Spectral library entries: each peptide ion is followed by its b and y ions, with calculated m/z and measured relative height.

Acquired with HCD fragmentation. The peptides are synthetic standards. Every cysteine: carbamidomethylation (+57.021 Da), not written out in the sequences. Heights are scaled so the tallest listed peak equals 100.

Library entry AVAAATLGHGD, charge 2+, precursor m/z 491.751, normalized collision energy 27
134.045[18] "y1"
171.113[72] "b2"
242.150[41] "b3"
313.187[15] "b4"
328.125[12] "y3"
384.224[8] "b5"
385.147[20] "y4"
406.698[5] "y9(2+)"
456.233[3] "y10(2+)"
498.231[14] "y5"
599.278[35] "y6"
670.315[46] "y7"
741.353[40] "y8"
812.390[100] "y9"

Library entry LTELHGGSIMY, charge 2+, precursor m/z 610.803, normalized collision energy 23
182.081[94] "y1"
215.139[8] "b2"
313.122[66] "y2"
326.177[2] "b6(2+)"
344.182[2] "b3"
398.203[1] "b8(2+)"
426.206[2] "y3"
454.745[15] "b9(2+)"
457.266[1] "b4"
503.737[1] "y9(2+)"
520.266[24] "b10(2+)"
554.261[2] "y10(2+)"
594.325[6] "b5"
627.281[2] "y6"
651.346[2] "b6"
708.367[3] "b7"
764.340[4] "y7"
795.400[17] "b8"
877.424[3] "y8"
908.484[100] "b9"
1006.466[13] "y9"
1039.524[96] "b10"
1107.514[5] "y10"

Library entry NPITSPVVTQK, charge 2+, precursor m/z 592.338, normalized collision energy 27
147.113[7] "y1"
212.103[27] "b2"
275.171[6] "y2"
325.187[75] "b3"
336.208[12] "y6(2+)"
376.219[29] "y3"
379.724[3] "y7(2+)"
426.235[16] "b4"
430.248[1] "y8(2+)"
475.287[10] "y4"
486.790[3] "y9(2+)"
513.267[3] "b5"
535.316[56] "y10(2+)"
610.320[1] "b6"
671.409[67] "y6"
709.388[2] "b7"
758.441[49] "y7"
808.456[3] "b8"
859.488[100] "y8"
909.504[1] "b9"
972.572[19] "y9"
1037.563[1] "b10"
1069.625[1] "y10"

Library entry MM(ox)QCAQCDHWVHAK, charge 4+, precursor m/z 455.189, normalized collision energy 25
147.113[15] "y1"
218.150[12] "y2"
279.083[14] "b2"
351.496[3] "y8(3+)"
355.209[16] "y3"
389.211[12] "y6(2+)"
394.182[7] "y9(3+)"
407.142[21] "b3"
446.725[23] "y7(2+)"
454.277[8] "y4"
471.205[2] "y11(3+)"
513.891[2] "y12(3+)"
526.740[100] "y8(2+)"
562.903[7] "y13(3+)"
567.172[62] "b4"
590.769[53] "y9(2+)"
626.288[38] "y10(2+)"
638.209[10] "b5"
640.357[9] "y5"
706.303[3] "y11(2+)"
777.415[3] "y6"

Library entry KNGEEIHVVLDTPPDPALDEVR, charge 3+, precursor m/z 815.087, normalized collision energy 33
175.119[36] "y1"
274.187[15] "y2"
400.219[11] "y7(2+)"
403.230[13] "y3"
404.701[65] "b7(2+)"
429.209[2] "b4"
454.235[35] "b8(2+)"
503.769[16] "b9(2+)"
506.259[6] "y9(2+)"
518.257[5] "y4"
554.785[65] "y10(2+)"
558.252[2] "b5"
560.311[6] "b10(2+)"
617.825[15] "b11(2+)"
631.341[4] "y5"
668.349[4] "b12(2+)"
671.336[15] "b6"
702.378[6] "y6"
799.431[100] "y7"
808.395[19] "b7"
907.463[13] "b8"
914.458[8] "y8"
1006.532[8] "b9"
1011.511[32] "y9"
1108.563[23] "y10"
1119.616[3] "b10"
1209.611[6] "y11"
1335.690[4] "b12"

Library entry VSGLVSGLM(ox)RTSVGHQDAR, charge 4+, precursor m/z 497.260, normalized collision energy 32
175.119[6] "y1"
187.108[31] "b2"
244.129[8] "b3"
246.156[41] "y2"
313.654[5] "y5(2+)"
342.165[6] "y6(2+)"
357.213[11] "b4"
361.183[4] "y3"
481.909[5] "y13(3+)"
489.242[10] "y4"
510.920[37] "y14(3+)"
543.942[43] "y15(3+)"
563.789[3] "y10(2+)"
581.637[10] "y16(3+)"
600.644[18] "y17(3+)"
626.300[5] "y5"
629.655[16] "y18(3+)"
637.307[6] "y11(2+)"
683.322[9] "y6"
693.849[5] "y12(2+)"
722.360[31] "y13(2+)"
765.876[100] "y14(2+)"
815.410[40] "y15(2+)"

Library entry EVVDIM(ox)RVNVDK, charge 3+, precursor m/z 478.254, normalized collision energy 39
147.113[100] "y1"
229.118[31] "b2"
262.140[87] "y2"
328.187[6] "b3"
361.208[15] "y3"
365.714[5] "y6(2+)"
439.232[11] "y7(2+)"
475.251[11] "y4"
495.774[24] "y8(2+)"
553.287[31] "y9(2+)"
574.320[8] "y5"
602.821[7] "y10(2+)"
730.421[14] "y6"
877.456[12] "y7"

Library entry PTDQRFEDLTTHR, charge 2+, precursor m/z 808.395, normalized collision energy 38
175.119[79] "y1"
199.108[9] "b2"
312.178[15] "y2"
314.135[8] "b3"
413.226[5] "y3"
514.273[10] "y4"
598.294[8] "b5"
627.357[70] "y5"
651.831[100] "y10(2+)"
709.345[8] "y11(2+)"
742.384[19] "y6"
871.427[12] "y7"
874.405[12] "b7"
989.432[70] "b8"
1018.495[31] "y8"
1304.612[5] "b11"

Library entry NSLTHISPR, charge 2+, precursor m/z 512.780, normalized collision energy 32
175.119[6] "y1"
202.082[39] "b2"
272.172[14] "y2"
305.177[42] "y5(2+)"
315.166[24] "b3"
355.701[36] "y6(2+)"
359.204[56] "y3"
412.243[25] "y7(2+)"
416.214[11] "b4"
455.759[28] "y8(2+)"
472.288[58] "y4"
553.273[12] "b5"
609.347[77] "y5"
666.357[10] "b6"
710.394[100] "y6"
753.389[3] "b7"
823.478[30] "y7"
910.510[5] "y8"

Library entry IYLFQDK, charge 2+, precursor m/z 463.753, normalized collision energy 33
147.113[100] "y1"
262.140[22] "y2"
277.155[34] "b2"
390.198[22] "y3"
537.267[62] "y4"
650.351[91] "y5"
813.414[63] "y6"

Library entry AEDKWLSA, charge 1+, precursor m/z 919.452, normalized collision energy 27
316.114[7] "b3"
444.209[37] "b4"
630.288[71] "b5"
719.372[11] "y6"
743.372[100] "b6"
830.404[30] "b7"

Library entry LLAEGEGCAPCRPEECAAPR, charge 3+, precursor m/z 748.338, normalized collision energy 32
175.119[1] "y1"
227.175[35] "b2"
272.172[3] "y2"
298.213[9] "b3"
343.209[1] "y3"
414.246[1] "y4"
427.255[1] "b4"
484.277[1] "b5"
543.261[2] "y9(2+)"
574.277[3] "y5"
623.277[2] "y10(2+)"
671.803[26] "y11(2+)"
703.319[3] "y6"
707.322[12] "y12(2+)"
770.848[1] "b14(2+)"
787.337[8] "y13(2+)"
815.848[40] "y14(2+)"
832.362[1] "y7"
880.369[12] "y15(2+)"
908.880[63] "y16(2+)"
929.415[6] "y8"
973.401[40] "y17(2+)"
1008.920[100] "y18(2+)"
1065.462[8] "y19(2+)"

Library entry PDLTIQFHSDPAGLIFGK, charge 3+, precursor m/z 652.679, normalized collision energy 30
147.113[16] "y1"
204.134[36] "y2"
213.087[100] "b2"
326.171[38] "b3"
351.203[52] "y3"
401.745[7] "y8(2+)"
427.219[18] "b4"
464.287[13] "y4"
476.748[12] "b8(2+)"
520.264[8] "b9(2+)"
540.303[5] "b5"
571.304[17] "y11(2+)"
577.777[30] "b10(2+)"
634.392[6] "y6"
644.838[20] "y12(2+)"
668.361[7] "b6"
690.333[15] "b13(2+)"
708.867[17] "y13(2+)"
746.875[16] "b14(2+)"
765.409[34] "y14(2+)"
802.482[55] "y8"
815.933[58] "y15(2+)"
872.475[68] "y16(2+)"
917.509[13] "y9"
929.989[86] "y17(2+)"
1004.541[30] "y10"
1141.600[17] "y11"
1288.668[7] "y12"